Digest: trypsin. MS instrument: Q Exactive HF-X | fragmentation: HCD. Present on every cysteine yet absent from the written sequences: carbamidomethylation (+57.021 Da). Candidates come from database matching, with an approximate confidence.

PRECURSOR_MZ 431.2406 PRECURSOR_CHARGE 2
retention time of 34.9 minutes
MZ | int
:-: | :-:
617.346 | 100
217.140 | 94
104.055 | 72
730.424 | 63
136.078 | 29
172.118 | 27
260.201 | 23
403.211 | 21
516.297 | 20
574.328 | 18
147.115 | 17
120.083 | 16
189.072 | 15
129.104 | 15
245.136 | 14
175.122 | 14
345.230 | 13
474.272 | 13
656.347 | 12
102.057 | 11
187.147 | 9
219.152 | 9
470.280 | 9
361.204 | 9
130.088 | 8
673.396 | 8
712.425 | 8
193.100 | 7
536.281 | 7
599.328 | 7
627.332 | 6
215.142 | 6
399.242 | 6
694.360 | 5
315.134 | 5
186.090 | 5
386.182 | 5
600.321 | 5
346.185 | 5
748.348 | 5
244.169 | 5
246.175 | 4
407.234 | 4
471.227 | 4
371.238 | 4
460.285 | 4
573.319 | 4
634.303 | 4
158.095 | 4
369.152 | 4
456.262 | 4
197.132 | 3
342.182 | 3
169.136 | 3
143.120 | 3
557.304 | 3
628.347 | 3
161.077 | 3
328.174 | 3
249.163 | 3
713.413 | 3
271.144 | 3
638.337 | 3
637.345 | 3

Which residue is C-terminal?
Arginine, symbol R.

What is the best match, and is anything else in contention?
MLTINNR [secure]

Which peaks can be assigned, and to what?
175.122 y(1), 403.211 y(3), 516.297 y(4), 617.346 y(5), 245.136 b(2), 346.185 b(3), 573.319 b(5), 158.095 y(1)-NH3, 386.182 y(3)-NH3, 600.321 y(5)-NH3, 712.425 y(6)-H2O, 328.174 b(3)-H2O, 217.140 a(2), 187.147 int LT-CO, 197.132 int LT-H2O, 215.142 int LT, 342.182 int INN, 104.055 Imm-M

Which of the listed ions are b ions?
b2, b3 and b5.